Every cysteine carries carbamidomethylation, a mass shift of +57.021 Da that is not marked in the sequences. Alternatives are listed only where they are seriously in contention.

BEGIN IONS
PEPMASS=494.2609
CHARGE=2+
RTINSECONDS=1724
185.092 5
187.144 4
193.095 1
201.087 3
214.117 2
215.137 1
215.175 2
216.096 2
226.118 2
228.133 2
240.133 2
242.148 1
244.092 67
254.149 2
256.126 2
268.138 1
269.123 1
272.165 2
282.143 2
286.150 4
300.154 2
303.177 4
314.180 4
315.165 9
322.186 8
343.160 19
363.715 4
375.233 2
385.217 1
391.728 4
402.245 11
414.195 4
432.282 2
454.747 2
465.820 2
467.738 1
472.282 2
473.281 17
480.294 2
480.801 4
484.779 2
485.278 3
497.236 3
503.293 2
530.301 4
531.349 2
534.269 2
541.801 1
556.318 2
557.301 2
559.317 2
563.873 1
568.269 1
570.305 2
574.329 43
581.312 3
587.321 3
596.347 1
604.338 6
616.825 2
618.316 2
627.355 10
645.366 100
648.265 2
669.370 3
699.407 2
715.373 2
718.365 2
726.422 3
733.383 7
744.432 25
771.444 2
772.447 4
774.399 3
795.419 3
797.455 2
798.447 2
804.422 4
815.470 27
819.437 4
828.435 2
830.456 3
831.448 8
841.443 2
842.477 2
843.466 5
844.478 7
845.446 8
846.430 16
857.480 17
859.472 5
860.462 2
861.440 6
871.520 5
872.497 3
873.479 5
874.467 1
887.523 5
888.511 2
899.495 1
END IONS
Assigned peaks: {"645.366": "y6", "244.092": "b2", "574.329": "y5", "815.470": "y8", "744.432": "y7", "343.160": "b3", "473.281": "y4", "402.245": "y3", "627.355": "y6-H2O", "315.165": "a3", "286.150": "y2-NH3", "303.177": "y2", "314.180": "y6-H2O²⁺", "363.715": "y7-H2O²⁺", "414.195": "b4", "497.236": "b5-H2O", "726.422": "y7-H2O", "797.455": "y8-H2O", "216.096": "a2", "228.133": "internal VQ", "556.318": "y5-H2O", "557.301": "y5-NH3", "798.447": "y8-NH3", "385.217": "y3-NH3", "568.269": "b6-H2O", "242.148": "internal AVA"}
Call: (+43.01)-EAVATAVQR
Reliability: 99%
Mods: carbamylation on the N-terminus
Calculated monoisotopic mass: 986.5145 Da
From protein: Exocyst complex component 3 (EXOC3, O60645)
Order not fixed by the main ion series: Q8-R9

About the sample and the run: The sample originates from Homo sapiens. Experimental condition: strain: BT-474; material: cultured breast cancer cells; extract: full proteome, hydrophilic strong anion exchange fractionation; fraction: 4. Digestion enzyme: trypsin. Fragmented by HCD.